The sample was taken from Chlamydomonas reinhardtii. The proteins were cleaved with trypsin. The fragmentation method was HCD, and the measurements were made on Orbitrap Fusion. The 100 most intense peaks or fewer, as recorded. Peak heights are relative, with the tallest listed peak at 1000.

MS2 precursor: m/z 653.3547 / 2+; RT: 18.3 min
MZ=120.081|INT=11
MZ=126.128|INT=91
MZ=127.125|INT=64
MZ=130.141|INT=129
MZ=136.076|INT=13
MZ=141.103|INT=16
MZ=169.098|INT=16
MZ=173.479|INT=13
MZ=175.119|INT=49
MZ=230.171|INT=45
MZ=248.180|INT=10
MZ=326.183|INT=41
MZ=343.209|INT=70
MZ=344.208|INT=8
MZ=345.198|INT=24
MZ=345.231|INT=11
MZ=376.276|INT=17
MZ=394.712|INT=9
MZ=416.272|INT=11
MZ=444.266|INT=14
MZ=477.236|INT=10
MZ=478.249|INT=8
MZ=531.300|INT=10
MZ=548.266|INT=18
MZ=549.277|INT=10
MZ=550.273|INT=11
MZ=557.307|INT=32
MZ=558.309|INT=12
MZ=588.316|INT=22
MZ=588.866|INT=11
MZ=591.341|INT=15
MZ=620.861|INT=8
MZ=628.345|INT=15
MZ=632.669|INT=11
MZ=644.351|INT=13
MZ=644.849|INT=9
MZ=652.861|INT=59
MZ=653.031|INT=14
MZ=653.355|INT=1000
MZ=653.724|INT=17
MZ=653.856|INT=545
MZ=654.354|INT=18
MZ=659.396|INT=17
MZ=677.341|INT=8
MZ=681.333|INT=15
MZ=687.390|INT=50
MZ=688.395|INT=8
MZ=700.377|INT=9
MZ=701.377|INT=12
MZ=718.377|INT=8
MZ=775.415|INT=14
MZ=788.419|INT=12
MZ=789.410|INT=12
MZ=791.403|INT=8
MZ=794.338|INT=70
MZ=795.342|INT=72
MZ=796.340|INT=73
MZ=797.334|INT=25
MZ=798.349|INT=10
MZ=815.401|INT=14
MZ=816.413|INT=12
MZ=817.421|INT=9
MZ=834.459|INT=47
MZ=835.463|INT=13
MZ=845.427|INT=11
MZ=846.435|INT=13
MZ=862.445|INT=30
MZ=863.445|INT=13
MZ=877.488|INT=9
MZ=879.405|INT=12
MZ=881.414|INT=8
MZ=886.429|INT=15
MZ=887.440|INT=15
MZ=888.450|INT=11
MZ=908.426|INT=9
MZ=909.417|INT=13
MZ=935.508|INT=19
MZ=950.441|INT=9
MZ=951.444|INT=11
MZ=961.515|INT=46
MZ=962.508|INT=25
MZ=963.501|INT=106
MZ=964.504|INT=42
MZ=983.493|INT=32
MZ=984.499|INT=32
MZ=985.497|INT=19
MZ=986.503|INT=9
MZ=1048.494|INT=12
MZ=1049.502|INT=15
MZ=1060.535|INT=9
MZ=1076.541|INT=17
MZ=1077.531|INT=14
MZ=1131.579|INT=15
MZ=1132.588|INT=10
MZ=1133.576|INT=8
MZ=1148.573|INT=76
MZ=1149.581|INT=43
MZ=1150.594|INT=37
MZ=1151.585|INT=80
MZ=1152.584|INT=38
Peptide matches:
* [TMT6plex]-DVSGVFEPAR (99%)
Modified residues: a TMT 6/10/11-plex tag on the N-terminus; Theoretical neutral mass: 1304.6928 Da; Matched intensity: 66%; Bonds covered: 8 of 9; From protein: ABC transporter domain-containing protein (CHLRE_03g169300v5, A0A2K3DWY8); Organism: Chlamydomonas reinhardtii; Stretches of unproven order: P8-A9
Fragment matches:
120.081: imm. F
126.128: reporter
127.125: reporter
130.141: reporter
175.119: y1
230.171: whole tag
326.183: y3-NH3
343.209: y3
345.198: b1
416.272: a2
444.266: b2
531.300: b3
588.316: b4
644.351: p-H2O²⁺
644.849: p-H2O²⁺ M+1
653.355: p²⁺
653.856: p²⁺ M+1
654.354: p²⁺ M+2
659.396: a5
687.390: b5
688.395: b5 M+1
700.377: y6-H2O
775.415: y7
834.459: b6
835.463: b6 M+1
862.445: y8
863.445: y8 M+1
935.508: a7
961.515: y9
963.501: b7
964.504: b7 M+1